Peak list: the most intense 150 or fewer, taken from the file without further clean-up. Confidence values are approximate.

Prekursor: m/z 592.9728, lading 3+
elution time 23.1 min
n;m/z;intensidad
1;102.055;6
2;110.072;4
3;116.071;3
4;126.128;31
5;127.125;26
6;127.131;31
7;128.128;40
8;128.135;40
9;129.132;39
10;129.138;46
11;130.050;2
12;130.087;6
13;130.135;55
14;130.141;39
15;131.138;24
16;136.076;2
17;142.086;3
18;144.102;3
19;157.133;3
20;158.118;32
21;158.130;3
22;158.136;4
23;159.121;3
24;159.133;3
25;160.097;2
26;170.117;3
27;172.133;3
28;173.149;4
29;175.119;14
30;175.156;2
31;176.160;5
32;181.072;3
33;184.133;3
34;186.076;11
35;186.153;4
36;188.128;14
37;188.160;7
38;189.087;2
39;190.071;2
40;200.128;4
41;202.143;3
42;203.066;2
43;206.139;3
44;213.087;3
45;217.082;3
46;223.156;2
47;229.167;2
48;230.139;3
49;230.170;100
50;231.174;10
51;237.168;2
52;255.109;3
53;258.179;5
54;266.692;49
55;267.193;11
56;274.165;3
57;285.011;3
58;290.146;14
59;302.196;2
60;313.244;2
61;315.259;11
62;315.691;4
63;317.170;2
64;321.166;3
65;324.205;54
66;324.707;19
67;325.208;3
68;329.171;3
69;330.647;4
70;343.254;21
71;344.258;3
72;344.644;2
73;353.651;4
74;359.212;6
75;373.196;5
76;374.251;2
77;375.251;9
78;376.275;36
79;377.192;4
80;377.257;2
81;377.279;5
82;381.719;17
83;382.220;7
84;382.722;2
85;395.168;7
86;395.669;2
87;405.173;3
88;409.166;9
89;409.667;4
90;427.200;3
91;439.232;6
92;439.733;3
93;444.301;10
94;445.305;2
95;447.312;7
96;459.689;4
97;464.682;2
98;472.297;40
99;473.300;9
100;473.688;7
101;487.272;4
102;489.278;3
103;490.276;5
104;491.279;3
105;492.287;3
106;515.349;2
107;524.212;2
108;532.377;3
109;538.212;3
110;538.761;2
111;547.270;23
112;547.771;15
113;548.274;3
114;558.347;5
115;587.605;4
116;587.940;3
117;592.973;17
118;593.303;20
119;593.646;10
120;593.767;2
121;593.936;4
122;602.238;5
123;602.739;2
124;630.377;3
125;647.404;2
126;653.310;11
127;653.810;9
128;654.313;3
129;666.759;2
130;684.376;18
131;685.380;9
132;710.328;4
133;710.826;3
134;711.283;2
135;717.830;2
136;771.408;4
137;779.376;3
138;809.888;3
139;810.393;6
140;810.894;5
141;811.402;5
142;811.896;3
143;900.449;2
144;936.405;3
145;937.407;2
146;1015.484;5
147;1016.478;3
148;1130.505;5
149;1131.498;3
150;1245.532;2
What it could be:
#1 [+229.1629]-LEPDSEDDDRK[+229.1629] (0.99)
Calculated mass: 1775.8943 Da
Matched intensity: 71%
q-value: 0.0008
Taxon: Mus musculus
Fragment annotation: y1 at 376.275 | y2 at 532.377 | y2^2+ at 266.692 | y3 at 647.404 | y3^2+ at 324.205 | y4^2+ at 381.719 | y5^2+ at 439.232 | y7^2+ at 547.270 | y9^2+ at 653.310 | y10^2+ at 717.830 | b1 at 343.254 | b2 at 472.297 | b4 at 684.376 | b5 at 771.408 | b6 at 900.449 | b7 at 1015.484 | b8 at 1130.505 | b9 at 1245.532 | y2-NH3 at 515.349 | y2-NH3^2+ at 258.179 | y3-NH3 at 630.377 | y3-NH3^2+ at 315.691 | y7-NH3^2+ at 538.761 | a1 at 315.259 | a2 at 444.301 | parent^3+ at 592.973 | internal SE-CO at 189.087 | internal DS at 203.066 | internal PD at 213.087 | internal SE at 217.082 | E immonium at 102.055 | whole tag at 230.170 | reporter at 126.128 | reporter at 127.125 | reporter at 127.131 | reporter at 128.128 | reporter at 128.135 | reporter at 129.132 | reporter at 129.138 | reporter at 130.135 | reporter at 130.141 | reporter at 131.138 | whole tag iso1 at 231.174 | y2^2+ iso1 at 267.193 | y3^2+ iso1 at 324.707 | y3^2+ iso2 at 325.208 | b1 iso1 at 344.258 | y1 iso1 at 377.279 | y4^2+ iso1 at 382.220 | y4^2+ iso2 at 382.722 | y5^2+ iso1 at 439.733 | a2 iso1 at 445.305 | b2 iso1 at 473.300 | y7^2+ iso1 at 547.771 | y7^2+ iso2 at 548.274 | parent^3+ iso1 at 593.303 | y9^2+ iso1 at 653.810 | y9^2+ iso2 at 654.313 | b4 iso1 at 685.380 | b8 iso1 at 1131.498

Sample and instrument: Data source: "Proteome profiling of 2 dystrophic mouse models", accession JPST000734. Species: Mus musculus. Sample conditions: strain: C57BL/6 background; material: tibialis anterior muscle; health: mixed: healthy and Duchenne muscular dystrophy models; time: 80 weeks of age; multiplexed genotypes: wild type, mdx, mdx52 (3 mice each); fraction: IEF fraction 16. The proteins were cleaved with trypsin. Spectra from Q Exactive, fragmentation method HCD.